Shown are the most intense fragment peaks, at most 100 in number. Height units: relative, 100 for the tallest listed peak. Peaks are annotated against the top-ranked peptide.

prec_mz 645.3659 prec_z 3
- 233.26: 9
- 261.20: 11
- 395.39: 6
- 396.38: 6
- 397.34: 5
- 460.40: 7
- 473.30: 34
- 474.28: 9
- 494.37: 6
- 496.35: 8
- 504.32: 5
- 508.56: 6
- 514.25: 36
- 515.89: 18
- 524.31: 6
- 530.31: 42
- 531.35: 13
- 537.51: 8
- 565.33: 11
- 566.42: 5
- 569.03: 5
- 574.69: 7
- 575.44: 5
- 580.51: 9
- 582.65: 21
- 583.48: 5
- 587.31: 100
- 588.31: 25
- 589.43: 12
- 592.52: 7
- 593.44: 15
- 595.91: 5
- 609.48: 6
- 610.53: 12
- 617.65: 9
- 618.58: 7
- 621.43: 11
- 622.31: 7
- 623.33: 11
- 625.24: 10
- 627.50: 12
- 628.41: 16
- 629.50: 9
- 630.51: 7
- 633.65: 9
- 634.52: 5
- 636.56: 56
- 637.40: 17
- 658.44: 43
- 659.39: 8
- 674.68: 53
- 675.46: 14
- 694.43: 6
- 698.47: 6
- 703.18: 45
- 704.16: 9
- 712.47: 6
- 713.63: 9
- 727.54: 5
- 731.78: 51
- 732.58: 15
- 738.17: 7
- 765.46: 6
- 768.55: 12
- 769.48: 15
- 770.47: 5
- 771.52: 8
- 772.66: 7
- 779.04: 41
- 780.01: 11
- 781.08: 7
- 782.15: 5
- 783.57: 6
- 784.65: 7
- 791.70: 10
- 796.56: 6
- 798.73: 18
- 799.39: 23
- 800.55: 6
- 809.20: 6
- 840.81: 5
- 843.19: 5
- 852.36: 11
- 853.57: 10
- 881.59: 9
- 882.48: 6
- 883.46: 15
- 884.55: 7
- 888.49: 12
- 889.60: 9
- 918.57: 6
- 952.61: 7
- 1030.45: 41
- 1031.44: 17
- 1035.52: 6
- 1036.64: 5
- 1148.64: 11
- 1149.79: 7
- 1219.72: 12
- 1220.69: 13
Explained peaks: 473.30 -> y_5, 530.31 -> y_6 +G, 587.31 -> y_7 +G, 658.44 -> y_8 +A, 771.52 -> y_9 +L, 918.57 -> y_10 +F, 621.43 -> y_13(2+) +PII, 396.38 -> b_4, 582.65 -> b_11(2+), 674.68 -> b_13(2+) +LA, 703.18 -> b_14(2+) +G, 731.78 -> b_15(2+) +G, 852.36 -> b_18(2+) +PGS, 474.28 -> y_5 isotope, 531.35 -> y_6 isotope, 588.31 -> y_7 isotope, 659.39 -> y_8 isotope
Best match: KPGLPEAPIIFLAGGPGSGR (98%)
Modified residues: none
Precursor error: -1.4 ppm
Explained intensity: 36%
Bonds covered: 9 of 19

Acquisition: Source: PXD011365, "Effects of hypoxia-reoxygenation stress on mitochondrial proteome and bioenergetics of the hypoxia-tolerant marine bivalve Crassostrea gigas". Sample species: Magallana gigas. The sample: material: gill mitochondria; extract: phosphoprotein-enriched mitochondrial proteins. Proteins were digested with trypsin. Fragment tolerance: 0.5 m/z.